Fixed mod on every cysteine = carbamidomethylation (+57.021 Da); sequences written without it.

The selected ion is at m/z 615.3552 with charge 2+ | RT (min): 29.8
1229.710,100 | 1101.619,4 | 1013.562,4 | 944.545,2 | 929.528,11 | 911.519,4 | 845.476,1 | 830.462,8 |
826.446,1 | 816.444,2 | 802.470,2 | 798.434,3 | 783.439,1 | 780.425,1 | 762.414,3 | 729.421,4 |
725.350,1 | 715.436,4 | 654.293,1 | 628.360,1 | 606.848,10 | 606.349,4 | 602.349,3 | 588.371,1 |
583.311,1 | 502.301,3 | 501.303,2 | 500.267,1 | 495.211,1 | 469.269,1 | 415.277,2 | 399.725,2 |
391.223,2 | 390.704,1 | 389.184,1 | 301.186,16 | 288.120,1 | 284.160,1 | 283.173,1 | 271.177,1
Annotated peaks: 1229.710: precursor; 301.186: y3; 929.528: b9; 606.848: precursor-NH3++; 830.462: y8; 1101.619: y11; 911.519: b9-H2O; 715.436: y7; 606.349: precursor-H2O++; 729.421: b7; 602.349: y6; 798.434: b8-H2O; 399.725: b8-H2O++; 816.444: b8; 501.303: y5; 628.360: b6; 284.160: y3-NH3
Best match: KSALDITSLPGK, high, 99%
Modifications: none
Elemental formula: C54H96N14O18
Precursor mass error: -5.6 ppm
Backbone bonds with an ion: 7 of 11
Protein: DNA gyrase subunit B (gyrB, B8GXQ0)
Location: 412-423
Taxon: Caulobacter vibrioides
Neutral mass: 1228.696 Da
Stretches of unproven order: S2-L4, P10-K12
Further peaks fit a co-eluting peptide: AESVADAQSLIK [z=2] - 288.120: b3; 588.371: y5; 845.476: y8; 944.545: y9

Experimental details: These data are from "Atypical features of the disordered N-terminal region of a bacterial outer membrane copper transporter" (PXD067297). Biological source: Caulobacter vibrioides NA1000. Peptides were produced with trypsin as the protease. Instrument | timsTOF Pro.